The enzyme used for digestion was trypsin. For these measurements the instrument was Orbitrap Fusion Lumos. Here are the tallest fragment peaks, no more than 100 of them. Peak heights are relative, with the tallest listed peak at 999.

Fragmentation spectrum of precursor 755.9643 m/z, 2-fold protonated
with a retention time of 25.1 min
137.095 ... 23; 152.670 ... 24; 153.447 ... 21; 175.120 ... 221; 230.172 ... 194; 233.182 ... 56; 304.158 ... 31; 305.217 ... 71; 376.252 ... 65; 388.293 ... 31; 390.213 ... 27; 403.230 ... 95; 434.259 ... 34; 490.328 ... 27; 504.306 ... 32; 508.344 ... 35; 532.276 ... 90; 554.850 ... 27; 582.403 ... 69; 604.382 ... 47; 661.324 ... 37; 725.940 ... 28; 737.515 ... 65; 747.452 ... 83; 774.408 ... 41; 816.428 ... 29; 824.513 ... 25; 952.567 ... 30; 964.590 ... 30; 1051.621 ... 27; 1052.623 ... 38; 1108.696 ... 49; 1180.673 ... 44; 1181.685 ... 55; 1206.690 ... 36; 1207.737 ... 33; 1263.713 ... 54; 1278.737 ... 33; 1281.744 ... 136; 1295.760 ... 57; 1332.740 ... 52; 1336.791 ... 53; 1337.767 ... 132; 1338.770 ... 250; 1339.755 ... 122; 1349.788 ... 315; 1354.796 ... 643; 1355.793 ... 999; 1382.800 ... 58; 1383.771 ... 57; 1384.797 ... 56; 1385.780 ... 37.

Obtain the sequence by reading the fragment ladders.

The precursor m/z of 755.9643 at charge 2+ translates to a neutral mass of 1509.914 Da.

Here is the y series, read from the C-terminus and starting from water plus a proton (19.018):
y1 175.120: +156.102 = R
y2 304.158: +129.038 = E
y3 403.230: +99.072 = V
y4 532.276: +129.046 = E
y5 661.324: +129.048 = E
y6 774.408: +113.084 = L/I
The gap from the last y ion to the whole peptide (MH+) is 736.51, which corresponds to K(+304.21) with the terminal +304.21

b fragments, read from the N-terminus, starting with one proton (1.007):
b1 737.515: +736.508 = K(+304.21) with the terminal +304.21
b(n) 1108.696: +371.181 = unidentified residues
b(n) 1336.791: +228.095 = tentatively D + L/I, or E + V, or M + P, or N + N, order unknown
End of the b ladder to MH+ - H2O: 156.12 = R

It matches [+304.2071]-K[+304.2071]LEEVER, which is 1509.901 Da by calculation. Note that the steps do not separate L from I.

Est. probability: 99%
Marked peaks: 175.120 is y1, 304.158 is y2, 403.230 is y3, 532.276 is y4, 661.324 is y5, 774.408 is y6, 737.515 is b1, 1108.696 is b4, 554.850 is b4(2+), 1207.737 is b5, 604.382 is b5(2+), 1336.791 is b6, 747.452 is p-17(2+), 305.217 is cleaved tag